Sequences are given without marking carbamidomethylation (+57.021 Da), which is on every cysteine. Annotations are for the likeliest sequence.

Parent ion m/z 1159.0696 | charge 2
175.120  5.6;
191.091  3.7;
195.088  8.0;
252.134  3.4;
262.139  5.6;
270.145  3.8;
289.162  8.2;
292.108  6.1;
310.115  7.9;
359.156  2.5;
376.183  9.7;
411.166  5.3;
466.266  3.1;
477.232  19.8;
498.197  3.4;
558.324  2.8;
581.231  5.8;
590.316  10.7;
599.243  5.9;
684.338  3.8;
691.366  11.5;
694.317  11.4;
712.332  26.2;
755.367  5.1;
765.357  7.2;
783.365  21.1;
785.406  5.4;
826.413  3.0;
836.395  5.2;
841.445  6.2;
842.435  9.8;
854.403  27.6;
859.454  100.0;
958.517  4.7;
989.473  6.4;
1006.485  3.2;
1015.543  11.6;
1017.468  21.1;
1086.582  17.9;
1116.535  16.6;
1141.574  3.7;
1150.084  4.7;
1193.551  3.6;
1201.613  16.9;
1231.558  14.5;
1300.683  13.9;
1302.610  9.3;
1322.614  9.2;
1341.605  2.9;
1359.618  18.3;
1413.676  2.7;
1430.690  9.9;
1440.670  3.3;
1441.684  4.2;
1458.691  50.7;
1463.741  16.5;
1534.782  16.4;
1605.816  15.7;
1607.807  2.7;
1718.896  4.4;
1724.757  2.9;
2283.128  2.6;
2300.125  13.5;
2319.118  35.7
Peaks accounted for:
ion	m/z
y(2)	262.139
y(3)	376.183
y(4)	477.232
y(5)	590.316
y(6)	691.366
y(8)	859.454
y(9)	958.517
y(10)	1015.543
y(11)	1086.582
y(12)	1201.613
y(13)	1300.683
y(14)	1463.741
y(15)	1534.782
y(16)	1605.816
y(17)	1718.896
b(2)	195.088
b(3)	310.115
b(4)	411.166
b(5)	498.197
b(6)	599.243
b(7)	712.332
b(8)	783.365
b(9)	854.403
b(10)	1017.468
b(11)	1116.535
b(12)	1231.558
b(13)	1302.610
b(14)	1359.618
b(15)	1458.691
y(3)-NH3	359.156
y(8)-H2O	841.445
y(8)-NH3	842.435
b(3)-H2O	292.108
b(6)-H2O	581.231
b(7)-H2O	694.317
b(8)-H2O	765.357
b(9)-H2O	836.395
b(14)-H2O	1341.605
b(15)-H2O	1440.670
a(7)	684.338
a(8)	755.367
a(9)	826.413
a(10)	989.473
a(15)	1430.690
int PAT-H2O	252.134
int PAT	270.145
b(15)-H2O M+1	1441.684
Leading candidate: HGDTSTLAAYVDAGVPATLTNDK (very high)
Monoisotopic mass: 2316.1234 Da | Mass error: +0.6 ppm | Intensity explained: 84% | Backbone bonds with an ion: 19 of 22 | Protein match: Ankyrin repeats (3 copies) (SRIMR7_16680, A0ABY3Z0K8) | Residues: 35-57 | Measured neutral mass: 2316.125 Da | Order not fixed by the main ion series: H1-G2, P16-A17, D22-K23

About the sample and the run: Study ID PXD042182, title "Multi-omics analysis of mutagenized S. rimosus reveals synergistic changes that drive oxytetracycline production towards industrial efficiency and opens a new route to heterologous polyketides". Species: Streptomyces rimosus subsp. rimosus. Experimental condition: material: cells. Enzyme used for proteolysis: trypsin. MS used: Q Exactive HF. Fragment peaks have been charge-reduced to 1+ wherever their charge could be determined.